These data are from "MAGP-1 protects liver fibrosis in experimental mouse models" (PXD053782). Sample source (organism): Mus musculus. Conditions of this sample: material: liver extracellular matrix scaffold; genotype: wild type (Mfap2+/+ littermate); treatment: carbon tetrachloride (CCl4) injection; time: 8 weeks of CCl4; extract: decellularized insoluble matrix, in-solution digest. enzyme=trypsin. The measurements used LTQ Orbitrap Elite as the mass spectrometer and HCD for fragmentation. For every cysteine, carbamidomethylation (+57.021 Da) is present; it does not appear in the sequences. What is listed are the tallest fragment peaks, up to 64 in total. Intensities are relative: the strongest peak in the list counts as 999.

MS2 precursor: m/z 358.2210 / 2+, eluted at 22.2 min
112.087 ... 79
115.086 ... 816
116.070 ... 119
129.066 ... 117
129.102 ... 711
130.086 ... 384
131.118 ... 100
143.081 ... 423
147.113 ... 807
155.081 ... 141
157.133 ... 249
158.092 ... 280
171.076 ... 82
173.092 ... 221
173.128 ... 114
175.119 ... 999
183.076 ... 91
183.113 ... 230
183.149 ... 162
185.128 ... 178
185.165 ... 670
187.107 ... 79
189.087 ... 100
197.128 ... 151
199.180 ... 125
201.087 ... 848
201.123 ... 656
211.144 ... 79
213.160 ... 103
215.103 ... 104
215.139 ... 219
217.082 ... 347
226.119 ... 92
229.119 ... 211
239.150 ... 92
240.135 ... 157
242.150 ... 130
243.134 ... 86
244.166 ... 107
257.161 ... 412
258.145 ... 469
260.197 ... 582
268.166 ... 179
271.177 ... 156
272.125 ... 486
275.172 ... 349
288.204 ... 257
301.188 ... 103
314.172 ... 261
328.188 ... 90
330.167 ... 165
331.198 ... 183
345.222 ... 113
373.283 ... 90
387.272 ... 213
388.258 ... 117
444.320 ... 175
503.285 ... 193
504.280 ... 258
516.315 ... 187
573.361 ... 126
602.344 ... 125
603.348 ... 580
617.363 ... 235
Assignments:
a2 115.086
y1 147.113
y1-H2O 129.102
y2 260.197
b3 272.125
b2 143.081
y1-NH3 130.086
internal EAI 314.172
y4 444.320
y5 573.361
y3 373.283
Rank 1: AAEAILK 75%; AAEALLK 10%; AAELALK 10%